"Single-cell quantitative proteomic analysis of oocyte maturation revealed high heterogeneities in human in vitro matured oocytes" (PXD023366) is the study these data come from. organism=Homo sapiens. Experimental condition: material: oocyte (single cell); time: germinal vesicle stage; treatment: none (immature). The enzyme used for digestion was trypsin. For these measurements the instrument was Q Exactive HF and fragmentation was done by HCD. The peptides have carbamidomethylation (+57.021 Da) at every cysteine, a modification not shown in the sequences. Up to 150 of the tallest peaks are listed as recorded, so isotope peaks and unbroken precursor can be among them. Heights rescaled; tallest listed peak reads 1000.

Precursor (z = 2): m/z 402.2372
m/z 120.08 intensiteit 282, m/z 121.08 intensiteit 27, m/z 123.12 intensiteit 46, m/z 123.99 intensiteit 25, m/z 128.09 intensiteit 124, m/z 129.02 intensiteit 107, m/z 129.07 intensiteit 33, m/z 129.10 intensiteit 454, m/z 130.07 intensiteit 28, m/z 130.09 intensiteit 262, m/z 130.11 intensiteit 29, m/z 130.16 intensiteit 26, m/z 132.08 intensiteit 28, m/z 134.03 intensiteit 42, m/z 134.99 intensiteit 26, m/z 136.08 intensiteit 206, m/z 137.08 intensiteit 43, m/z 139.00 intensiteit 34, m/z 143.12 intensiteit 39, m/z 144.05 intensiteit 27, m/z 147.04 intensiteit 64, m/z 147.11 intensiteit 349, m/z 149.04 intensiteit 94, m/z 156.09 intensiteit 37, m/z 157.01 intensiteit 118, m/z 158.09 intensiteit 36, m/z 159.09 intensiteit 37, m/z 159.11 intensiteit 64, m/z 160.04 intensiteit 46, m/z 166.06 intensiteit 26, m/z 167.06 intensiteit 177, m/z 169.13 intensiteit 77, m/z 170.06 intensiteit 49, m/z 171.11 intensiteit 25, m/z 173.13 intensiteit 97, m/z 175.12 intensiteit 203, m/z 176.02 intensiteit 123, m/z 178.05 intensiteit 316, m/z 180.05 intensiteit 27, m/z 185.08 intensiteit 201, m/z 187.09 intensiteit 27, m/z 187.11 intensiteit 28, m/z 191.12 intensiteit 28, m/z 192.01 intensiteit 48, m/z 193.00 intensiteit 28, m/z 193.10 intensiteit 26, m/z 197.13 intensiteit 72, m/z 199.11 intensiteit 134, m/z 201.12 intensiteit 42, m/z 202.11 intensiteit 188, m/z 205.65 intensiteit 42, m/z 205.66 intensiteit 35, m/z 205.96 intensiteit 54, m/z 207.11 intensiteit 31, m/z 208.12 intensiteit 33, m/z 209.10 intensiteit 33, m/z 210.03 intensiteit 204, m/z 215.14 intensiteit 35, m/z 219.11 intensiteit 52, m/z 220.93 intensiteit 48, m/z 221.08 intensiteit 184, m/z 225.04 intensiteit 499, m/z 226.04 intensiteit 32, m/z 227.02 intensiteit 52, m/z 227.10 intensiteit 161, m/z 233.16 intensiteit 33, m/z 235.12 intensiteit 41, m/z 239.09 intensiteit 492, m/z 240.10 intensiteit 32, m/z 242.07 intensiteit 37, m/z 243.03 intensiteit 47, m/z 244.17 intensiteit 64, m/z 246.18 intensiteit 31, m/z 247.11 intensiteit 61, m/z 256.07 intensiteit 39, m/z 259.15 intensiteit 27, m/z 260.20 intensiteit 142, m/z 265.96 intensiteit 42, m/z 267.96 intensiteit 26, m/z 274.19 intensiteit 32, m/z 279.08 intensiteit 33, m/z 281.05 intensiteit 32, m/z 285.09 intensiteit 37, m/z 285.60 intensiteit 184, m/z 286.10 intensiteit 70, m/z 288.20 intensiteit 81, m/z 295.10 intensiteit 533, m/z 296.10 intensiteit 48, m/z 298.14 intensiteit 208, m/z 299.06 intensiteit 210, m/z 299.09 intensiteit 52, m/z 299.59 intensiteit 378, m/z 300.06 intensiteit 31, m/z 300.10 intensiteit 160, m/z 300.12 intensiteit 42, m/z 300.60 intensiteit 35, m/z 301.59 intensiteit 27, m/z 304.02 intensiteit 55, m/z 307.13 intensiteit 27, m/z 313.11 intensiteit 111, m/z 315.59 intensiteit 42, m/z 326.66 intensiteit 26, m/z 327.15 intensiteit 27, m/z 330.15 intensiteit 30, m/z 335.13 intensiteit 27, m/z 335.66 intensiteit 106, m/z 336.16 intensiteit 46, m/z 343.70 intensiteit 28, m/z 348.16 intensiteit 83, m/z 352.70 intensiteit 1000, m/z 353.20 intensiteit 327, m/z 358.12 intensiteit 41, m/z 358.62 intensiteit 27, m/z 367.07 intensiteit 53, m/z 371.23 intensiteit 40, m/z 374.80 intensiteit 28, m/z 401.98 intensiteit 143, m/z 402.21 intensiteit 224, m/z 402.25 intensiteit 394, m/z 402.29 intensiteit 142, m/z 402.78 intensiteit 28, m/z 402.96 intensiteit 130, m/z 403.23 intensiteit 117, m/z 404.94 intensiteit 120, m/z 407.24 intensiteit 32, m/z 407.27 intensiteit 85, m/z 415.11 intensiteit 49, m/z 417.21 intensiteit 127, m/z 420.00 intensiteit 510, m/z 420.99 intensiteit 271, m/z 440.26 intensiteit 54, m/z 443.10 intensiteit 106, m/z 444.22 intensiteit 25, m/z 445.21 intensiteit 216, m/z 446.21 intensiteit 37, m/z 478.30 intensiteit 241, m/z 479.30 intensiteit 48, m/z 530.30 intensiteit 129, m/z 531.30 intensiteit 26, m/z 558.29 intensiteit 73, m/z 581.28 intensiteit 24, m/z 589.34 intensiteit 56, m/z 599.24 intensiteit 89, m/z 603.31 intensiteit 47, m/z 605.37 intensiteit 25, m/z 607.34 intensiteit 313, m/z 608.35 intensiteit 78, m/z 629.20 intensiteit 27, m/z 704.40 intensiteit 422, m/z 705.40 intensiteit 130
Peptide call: VPEAFLK, probability 0.99
Theoretical neutral mass: 802.4589 Da
Precursor mass error: +1.2 ppm
Bond coverage: 6 of 6
Protein match: NAD(P)H oxidoreductase RTN4IP1, mitochondrial (RTN4IP1, Q8WWV3)
Protein positions: 375-381
Explained peaks:
120.08 → imm. F
121.08 → imm. F M+1
129.10 → y_1-18
130.09 → y_1-17
130.11 → y_1-18 M+1
147.11 → y_1
169.13 → a_2
197.13 → b_2
260.20 → y_2
298.14 → internal-PEA
330.15 → internal-EAF-18
343.70 → y_6-18^2+
348.16 → internal-EAF
352.70 → y_6^2+
353.20 → y_6^2+ M+1
407.27 → y_3
445.21 → internal-PEAF
446.21 → internal-PEAF M+1
478.30 → y_4
479.30 → y_4 M+1
558.29 → internal-PEAFL
589.34 → y_5-18
607.34 → y_5
608.35 → y_5 M+1
704.40 → y_6
705.40 → y_6 M+1